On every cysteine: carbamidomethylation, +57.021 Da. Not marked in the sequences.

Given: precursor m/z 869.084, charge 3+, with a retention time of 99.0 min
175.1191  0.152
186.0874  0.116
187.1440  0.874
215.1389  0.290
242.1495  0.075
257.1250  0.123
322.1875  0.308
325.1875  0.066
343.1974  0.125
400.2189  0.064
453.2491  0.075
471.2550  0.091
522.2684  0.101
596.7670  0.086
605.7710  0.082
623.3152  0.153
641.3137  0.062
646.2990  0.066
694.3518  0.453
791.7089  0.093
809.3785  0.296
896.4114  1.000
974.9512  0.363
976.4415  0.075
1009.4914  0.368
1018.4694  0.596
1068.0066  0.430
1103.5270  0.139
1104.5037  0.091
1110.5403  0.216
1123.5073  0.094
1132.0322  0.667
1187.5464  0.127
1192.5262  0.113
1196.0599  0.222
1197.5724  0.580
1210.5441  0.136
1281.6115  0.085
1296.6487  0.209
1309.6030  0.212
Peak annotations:
  175.1191 y1
  186.0874 internal QG
  187.1440 a2
  215.1389 b2
  242.1495 internal LQ
  257.1250 internal QGA
  322.1875 y2
  325.1875 b3-H2O
  343.1974 b3
  400.2189 b4
  453.2491 b5-H2O
  471.2550 b5
  522.2684 y4
  623.3152 y5
  694.3518 y6
  809.3785 y7
  896.4114 y8
  974.9512 y18(2+)
  1009.4914 y9
  1018.4694 y19(2+)
  1068.0066 y20(2+)
  1103.5270 y21(2+)
  1110.5403 y10
  1123.5073 b11
  1132.0322 y22(2+)
  1187.5464 y23-NH3(2+)
  1192.5262 b12-H2O
  1196.0599 y23(2+)
  1197.5724 y11
  1210.5441 b12
  1281.6115 a13
  1296.6487 y12
  1309.6030 b13
Proposed sequence: TLQGAVSPMTDSVVSTISDATAEFR with a sodium ion in place of a proton (+21.982 Da); the site is not settled
Probability correct: 90%
Source protein: Apolipoprotein A-I (LOC127362115, A0A8P4GDQ8)
Measured neutral mass: 2604.230 Da

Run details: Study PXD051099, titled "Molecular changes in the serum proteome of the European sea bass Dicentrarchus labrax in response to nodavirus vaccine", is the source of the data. The origin of the sample is Dicentrarchus labrax. Experimental condition: material: blood serum. enzyme=trypsin. Instrument | Orbitrap Exploris 480.